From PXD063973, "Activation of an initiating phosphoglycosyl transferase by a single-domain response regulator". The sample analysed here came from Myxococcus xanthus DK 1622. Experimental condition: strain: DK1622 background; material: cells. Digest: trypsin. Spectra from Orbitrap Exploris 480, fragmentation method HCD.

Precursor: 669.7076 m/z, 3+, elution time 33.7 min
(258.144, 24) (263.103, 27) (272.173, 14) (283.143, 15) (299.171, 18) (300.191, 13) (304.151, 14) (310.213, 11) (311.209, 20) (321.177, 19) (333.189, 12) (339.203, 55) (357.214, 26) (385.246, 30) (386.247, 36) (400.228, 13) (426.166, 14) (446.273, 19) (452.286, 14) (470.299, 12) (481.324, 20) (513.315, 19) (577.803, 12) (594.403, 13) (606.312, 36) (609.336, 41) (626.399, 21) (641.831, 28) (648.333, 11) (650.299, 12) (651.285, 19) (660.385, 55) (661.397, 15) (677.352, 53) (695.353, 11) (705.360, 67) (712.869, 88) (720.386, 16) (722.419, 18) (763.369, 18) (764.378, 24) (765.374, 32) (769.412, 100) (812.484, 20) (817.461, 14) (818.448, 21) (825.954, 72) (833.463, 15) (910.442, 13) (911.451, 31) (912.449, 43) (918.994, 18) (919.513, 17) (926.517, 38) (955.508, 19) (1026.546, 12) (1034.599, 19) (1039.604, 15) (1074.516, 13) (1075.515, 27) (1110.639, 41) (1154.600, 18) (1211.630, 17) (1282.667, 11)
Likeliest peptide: GLSVIIAAAGGAAHLPGMVSSK [almost certain]
Mods: none; Chemical formula: C88H151N25O26S; Mass error: +1.3 ppm; Bond coverage: 14 of 21; Measured neutral mass: 2006.101 Da; Order taken from the database: G1-L2, G11-A12, P16-V19, S20-K22
Assigned peaks:
- y3 +SSK, 321.18
- y7, 705.36
- y8 +L, 818.45
- y9 +H, 955.51
- y10 +A, 1026.55
- y12 +GA, 1154.60
- y12++, 577.80
- y13 +G, 1211.63
- y13++, 606.31
- y14 +A, 1282.67
- y14++, 641.83
- y15++ +A, 677.35
- y16++ +A, 712.87
- y17++ +I, 769.41
- y18++ +I, 825.95
- y20++ +SV, 918.99
- b3 +GLS, 258.14
- b4 +V, 357.21
- b5 +I, 470.30
- y3-NH3, 304.15
- b4-H2O, 339.20
- b5-H2O, 452.29
- b13-H2O, 1034.60
- LSV internal, 300.19